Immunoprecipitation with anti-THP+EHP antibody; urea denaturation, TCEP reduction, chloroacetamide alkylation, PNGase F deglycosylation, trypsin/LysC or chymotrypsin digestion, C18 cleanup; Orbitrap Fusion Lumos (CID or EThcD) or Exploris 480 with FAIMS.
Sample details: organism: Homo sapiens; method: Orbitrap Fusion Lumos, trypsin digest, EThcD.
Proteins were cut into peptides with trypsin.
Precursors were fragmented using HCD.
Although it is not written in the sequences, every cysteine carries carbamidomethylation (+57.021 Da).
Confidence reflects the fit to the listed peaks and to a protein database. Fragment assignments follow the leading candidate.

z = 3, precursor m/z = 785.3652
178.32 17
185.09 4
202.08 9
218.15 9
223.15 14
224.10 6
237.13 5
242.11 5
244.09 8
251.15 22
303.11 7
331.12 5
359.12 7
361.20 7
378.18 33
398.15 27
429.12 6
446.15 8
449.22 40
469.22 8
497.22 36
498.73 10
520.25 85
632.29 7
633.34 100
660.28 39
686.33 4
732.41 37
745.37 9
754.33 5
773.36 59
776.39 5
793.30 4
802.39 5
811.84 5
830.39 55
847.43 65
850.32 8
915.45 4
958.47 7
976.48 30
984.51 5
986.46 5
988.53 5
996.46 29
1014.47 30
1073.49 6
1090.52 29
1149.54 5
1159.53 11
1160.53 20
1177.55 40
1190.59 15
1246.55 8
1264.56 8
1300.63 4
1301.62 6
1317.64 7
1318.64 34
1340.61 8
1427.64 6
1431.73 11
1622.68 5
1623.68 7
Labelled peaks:
218.15	y2
378.18	y3
449.22	y4
520.25	y5
633.34	y6
732.41	y7
847.43	y8
976.48	y9
1090.52	y10
1340.61	y12
1427.64	y13
398.15	b3
497.22	b4
660.28	b5
773.36	b6
830.39	b7
1014.47	b9
1264.56	b11
754.33	b13^2
1622.68	b14
811.84	b14^2
958.47	y9-H2O
1073.49	y10-NH3
1160.53	y11-NH3
996.46	b9-H2O
498.73	b9-H2O^2
1159.53	b10-H2O
1246.55	b11-H2O
469.22	a4
632.29	a5
745.37	a6
802.39	a7
1177.55	parent^2
185.09	internal PS
202.08	internal SN
224.10	internal GPS-H2O
237.13	internal HV
242.11	internal GPS
244.09	internal NE
303.11	internal AAC
331.12	internal SNE
359.12	internal NED
446.15	internal SNED
1623.68	b14 iso1
Sequence: MEHVYLGPSYSNEDVIAACAK
Conf.: confident, 99%
Precursor mass error: +0.8 ppm | Matched intensity: 83% | Bonds covered: 16 of 20 | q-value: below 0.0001 | Neutral mass: 2353.074 Da